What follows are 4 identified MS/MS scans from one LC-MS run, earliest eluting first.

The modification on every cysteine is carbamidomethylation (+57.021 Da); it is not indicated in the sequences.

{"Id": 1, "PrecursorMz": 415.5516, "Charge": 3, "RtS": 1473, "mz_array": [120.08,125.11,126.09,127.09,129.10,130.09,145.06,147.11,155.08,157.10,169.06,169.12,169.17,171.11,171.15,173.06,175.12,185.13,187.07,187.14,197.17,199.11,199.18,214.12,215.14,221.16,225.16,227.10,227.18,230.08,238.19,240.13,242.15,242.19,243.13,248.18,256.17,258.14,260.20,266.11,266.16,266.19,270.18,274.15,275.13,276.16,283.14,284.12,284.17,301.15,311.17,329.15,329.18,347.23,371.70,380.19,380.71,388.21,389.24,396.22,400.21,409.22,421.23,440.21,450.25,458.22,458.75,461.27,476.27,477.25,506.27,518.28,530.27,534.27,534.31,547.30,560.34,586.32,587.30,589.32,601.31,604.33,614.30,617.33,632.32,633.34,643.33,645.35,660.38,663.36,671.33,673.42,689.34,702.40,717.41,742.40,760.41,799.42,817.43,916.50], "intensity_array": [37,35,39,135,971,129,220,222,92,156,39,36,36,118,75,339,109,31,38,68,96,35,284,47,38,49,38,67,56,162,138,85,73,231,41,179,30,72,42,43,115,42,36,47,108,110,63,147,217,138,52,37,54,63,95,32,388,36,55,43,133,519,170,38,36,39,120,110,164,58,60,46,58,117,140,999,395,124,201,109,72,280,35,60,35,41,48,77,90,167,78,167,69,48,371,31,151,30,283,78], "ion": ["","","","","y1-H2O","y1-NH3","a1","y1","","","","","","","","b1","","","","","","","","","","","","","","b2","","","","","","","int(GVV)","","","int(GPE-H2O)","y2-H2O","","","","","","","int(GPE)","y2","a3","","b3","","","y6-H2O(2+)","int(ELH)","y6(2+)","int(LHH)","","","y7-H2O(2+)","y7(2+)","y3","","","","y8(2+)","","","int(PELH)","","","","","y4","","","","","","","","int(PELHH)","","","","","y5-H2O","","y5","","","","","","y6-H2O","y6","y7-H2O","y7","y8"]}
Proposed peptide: [+43.0058]-EGVVGPELHHK
Reliability: 0.99
Alternative assignments: none
Formula: C54H85N17O17 | Theoretical neutral mass: 1243.6309 Da | Matched intensity: 43% | Backbone bonds with an ion: 10 of 10 | Protein match: Plectin (PLEC, Q15149) | Species: Homo sapiens | Observed mass: 1243.633 Da | Order taken from the database: none

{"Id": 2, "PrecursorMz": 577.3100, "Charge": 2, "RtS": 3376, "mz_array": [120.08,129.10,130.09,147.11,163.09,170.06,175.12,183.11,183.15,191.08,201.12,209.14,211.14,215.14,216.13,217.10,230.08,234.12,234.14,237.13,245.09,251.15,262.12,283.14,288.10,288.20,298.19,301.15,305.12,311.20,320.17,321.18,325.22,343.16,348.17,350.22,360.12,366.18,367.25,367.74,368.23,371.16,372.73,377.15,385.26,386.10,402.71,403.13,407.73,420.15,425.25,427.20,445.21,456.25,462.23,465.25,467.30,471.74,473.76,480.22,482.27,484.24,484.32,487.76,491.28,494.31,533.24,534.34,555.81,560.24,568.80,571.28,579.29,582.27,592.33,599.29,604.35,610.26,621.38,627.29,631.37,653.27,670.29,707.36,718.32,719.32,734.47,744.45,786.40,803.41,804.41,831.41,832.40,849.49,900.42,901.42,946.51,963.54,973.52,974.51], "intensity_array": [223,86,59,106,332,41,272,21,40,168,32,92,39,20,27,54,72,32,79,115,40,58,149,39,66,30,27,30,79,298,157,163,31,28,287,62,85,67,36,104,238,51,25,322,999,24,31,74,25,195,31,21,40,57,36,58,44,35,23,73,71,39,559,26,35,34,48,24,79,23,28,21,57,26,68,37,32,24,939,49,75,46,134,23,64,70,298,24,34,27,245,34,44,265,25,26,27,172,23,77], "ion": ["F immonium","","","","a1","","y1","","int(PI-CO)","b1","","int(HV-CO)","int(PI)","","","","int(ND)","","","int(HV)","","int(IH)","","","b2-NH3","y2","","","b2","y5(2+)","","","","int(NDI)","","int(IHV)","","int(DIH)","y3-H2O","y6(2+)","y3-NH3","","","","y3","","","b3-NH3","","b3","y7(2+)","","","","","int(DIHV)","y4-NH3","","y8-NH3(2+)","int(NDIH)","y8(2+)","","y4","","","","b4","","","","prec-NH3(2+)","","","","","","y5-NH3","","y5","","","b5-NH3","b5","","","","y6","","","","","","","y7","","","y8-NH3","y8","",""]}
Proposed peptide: [+43.0058]-FNDIHVPIR
Reliability: 0.99
Alternative assignments: none
Formula: C52H80N16O14 | Theoretical neutral mass: 1152.6040 Da | Matched intensity: 65% | Backbone bonds with an ion: 8 of 8 | Protein match: Sister chromatid cohesion protein PDS5 homolog B (PDS5B, Q9NTI5) | Species: Homo sapiens | Observed mass: 1152.605 Da | Order taken from the database: none

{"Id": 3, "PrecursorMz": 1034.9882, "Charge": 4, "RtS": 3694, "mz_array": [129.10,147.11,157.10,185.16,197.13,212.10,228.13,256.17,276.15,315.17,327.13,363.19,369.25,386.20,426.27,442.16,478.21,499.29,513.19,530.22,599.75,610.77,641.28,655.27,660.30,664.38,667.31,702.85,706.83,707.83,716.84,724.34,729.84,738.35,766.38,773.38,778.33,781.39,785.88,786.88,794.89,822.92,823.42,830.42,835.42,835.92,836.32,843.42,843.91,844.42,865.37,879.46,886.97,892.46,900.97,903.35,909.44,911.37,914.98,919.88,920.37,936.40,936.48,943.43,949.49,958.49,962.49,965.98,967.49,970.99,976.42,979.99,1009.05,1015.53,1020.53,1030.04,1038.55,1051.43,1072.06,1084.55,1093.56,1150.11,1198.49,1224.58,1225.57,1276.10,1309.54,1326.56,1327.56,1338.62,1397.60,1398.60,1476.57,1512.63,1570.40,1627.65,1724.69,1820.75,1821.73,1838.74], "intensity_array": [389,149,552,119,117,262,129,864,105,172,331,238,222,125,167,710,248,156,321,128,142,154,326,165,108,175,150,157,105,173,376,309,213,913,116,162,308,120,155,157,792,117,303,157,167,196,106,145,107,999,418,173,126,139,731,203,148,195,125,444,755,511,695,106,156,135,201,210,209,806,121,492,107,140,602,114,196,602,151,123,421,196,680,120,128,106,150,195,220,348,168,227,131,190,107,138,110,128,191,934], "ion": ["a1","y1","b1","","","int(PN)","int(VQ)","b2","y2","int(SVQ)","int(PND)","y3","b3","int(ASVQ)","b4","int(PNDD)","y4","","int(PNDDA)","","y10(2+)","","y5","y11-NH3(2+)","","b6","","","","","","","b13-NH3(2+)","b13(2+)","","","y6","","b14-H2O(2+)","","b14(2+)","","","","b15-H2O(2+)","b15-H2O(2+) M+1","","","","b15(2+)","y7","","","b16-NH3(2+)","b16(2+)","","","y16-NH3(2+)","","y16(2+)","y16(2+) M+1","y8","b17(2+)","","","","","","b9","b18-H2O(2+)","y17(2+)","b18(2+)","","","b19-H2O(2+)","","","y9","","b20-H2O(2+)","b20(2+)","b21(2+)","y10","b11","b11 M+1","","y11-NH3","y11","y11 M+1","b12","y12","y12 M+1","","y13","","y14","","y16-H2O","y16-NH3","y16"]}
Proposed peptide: [+43.0058]-LVLGTHTSDEQNHLVIASVQLPNDDAQFDASHYDSEK
Reliability: 0.99
Alternative assignments: none
Formula: C177H270N50O65 | Theoretical neutral mass: 4135.9359 Da | Matched intensity: 77% | Backbone bonds with an ion: 30 of 36 | Protein match: Histone-binding protein RBBP4 (RBBP4, Q09028) | Species: Homo sapiens | Observed mass: 4135.924 Da | Order taken from the database: T5-H6, T7-D9, E10-Q11, V19-Q20, P22-N23

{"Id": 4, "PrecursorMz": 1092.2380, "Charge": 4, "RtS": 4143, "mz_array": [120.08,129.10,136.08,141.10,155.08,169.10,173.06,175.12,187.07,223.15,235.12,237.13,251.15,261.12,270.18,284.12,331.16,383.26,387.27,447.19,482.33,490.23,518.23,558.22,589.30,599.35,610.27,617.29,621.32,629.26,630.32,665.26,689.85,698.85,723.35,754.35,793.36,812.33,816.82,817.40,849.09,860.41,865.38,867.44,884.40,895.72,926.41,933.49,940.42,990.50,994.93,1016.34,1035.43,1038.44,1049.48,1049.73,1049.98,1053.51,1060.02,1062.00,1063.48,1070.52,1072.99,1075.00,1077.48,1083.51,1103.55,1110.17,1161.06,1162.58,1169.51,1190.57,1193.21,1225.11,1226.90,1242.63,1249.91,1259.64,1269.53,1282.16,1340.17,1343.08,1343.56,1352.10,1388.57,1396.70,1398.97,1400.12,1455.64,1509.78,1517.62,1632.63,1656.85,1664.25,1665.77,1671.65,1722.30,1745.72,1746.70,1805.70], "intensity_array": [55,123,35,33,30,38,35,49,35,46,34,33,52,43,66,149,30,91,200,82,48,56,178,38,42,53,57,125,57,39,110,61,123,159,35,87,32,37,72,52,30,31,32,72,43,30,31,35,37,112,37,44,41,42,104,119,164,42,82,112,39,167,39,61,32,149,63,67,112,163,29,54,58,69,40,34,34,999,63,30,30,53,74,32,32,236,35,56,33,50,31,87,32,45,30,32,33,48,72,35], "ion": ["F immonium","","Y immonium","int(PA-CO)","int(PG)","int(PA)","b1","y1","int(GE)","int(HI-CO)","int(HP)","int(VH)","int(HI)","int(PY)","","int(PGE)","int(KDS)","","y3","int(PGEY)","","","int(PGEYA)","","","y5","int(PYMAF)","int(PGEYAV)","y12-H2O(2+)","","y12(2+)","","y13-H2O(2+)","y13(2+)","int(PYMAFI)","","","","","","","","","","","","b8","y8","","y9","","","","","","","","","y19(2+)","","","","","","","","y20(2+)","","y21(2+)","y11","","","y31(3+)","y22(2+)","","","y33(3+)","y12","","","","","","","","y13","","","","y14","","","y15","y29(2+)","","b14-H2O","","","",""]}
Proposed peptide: [+43.0058]-EPGEYAVHIMCDDEDIKDSPYMAFIHPATGGYNPDLVR
Reliability: 0.98
Alternative assignments: none
Formula: C191H281N49O63S3 | Theoretical neutral mass: 4364.9453 Da | Matched intensity: 55% | Backbone bonds with an ion: 19 of 37 | Protein match: Filamin-B (FLNB, O75369) | Species: Homo sapiens | Observed mass: 4364.923 Da | Order taken from the database: P2-Y5, A6-V7, M10-I16, P20-A23, A28-T29, G31-N33, P34-D35, L36-V37

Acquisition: Derived from Homo sapiens. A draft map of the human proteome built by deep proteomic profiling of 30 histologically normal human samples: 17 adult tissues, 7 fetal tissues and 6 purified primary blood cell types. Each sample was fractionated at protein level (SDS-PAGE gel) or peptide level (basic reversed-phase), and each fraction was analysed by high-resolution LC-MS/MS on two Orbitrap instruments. The sample: clinical group: histologically normal; time: adult; material: CD4+ T cells; extract: basic reversed-phase peptide fractionation; method: basic reversed-phase fractionation, LTQ Orbitrap Elite; fraction: 24. enzyme=trypsin. Precursors were fragmented using HCD.